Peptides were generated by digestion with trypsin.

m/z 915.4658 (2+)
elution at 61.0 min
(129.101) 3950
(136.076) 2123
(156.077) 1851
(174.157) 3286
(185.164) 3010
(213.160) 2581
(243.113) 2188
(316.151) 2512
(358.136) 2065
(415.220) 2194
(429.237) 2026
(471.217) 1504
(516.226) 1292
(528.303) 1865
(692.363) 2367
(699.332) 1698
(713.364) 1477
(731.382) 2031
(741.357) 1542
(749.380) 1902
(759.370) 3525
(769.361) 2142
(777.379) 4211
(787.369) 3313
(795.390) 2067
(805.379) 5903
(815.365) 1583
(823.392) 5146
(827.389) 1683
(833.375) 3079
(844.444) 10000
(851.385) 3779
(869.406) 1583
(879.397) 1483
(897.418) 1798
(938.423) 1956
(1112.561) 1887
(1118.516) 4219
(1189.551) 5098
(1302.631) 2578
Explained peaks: y1 +H (156.08), y3 +DS (358.14), y4 +I (471.22), y6 +DL (699.33), y7 +Q (827.39), y9 +YQ (1118.52), y10 +A (1189.55), y11 +L (1302.63), b2 +LV (213.16), b4 +SD (415.22), b5 +L (528.30), y8-17 (938.42), a2 (185.16), int(SDL) (316.15), int(SDLL) (429.24), Imm-Y (136.08)
Matches:
  LVSDLLAYQQDLIDSH (confidence 0.99)
Modifications: none | Error: -2.0 ppm | Cleavage: one end was not made by the enzyme | Order taken from the database: L1-V2, S3-D4, Y8-Q9, D11-L12, D14-S15